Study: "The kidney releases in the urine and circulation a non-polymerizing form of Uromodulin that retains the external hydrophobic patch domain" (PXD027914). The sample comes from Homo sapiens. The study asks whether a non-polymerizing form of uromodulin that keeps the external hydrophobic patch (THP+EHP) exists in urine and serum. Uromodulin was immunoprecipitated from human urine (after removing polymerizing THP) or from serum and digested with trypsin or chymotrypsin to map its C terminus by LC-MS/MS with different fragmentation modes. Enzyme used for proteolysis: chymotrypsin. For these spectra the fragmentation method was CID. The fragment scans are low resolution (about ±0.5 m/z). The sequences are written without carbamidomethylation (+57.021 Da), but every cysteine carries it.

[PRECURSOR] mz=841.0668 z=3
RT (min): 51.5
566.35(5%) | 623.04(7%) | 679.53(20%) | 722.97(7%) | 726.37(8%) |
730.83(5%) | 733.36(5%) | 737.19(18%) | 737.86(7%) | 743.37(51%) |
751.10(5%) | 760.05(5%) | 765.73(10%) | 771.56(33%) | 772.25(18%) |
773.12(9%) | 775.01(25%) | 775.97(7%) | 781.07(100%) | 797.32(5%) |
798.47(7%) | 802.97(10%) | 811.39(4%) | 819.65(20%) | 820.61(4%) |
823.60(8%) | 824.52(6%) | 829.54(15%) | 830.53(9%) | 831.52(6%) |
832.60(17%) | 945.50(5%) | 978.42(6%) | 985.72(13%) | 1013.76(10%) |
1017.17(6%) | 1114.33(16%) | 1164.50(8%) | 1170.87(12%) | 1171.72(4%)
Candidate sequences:
  DYASDHGEKKLISVDTEHSNIY (99%)
PTMs: none
Elemental formula: C109H165N29O40
Precursor mass error: +0.7 ppm
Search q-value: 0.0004
Protein match: Ceruloplasmin (CP, P00450)
Residues: 34-55
Taxon: Homo sapiens
Order not shown by the fragments: Y2-D5, H6-K9, D15-H18, S19-N20
Peak assignments: 566.35 (b10++) | 623.04 (b11++) | 679.53 (b12++) | 722.97 (b13++) | 743.37 (b20+++) | 760.05 (y13++) | 772.25 (b14++) | 781.07 (b21+++) | 802.97 (y21+++) | 978.42 (y8) | 985.72 (y17++) | 1013.76 (b18++) | 1114.33 (b20++) | 1164.50 (y10) | 1170.87 (b21++)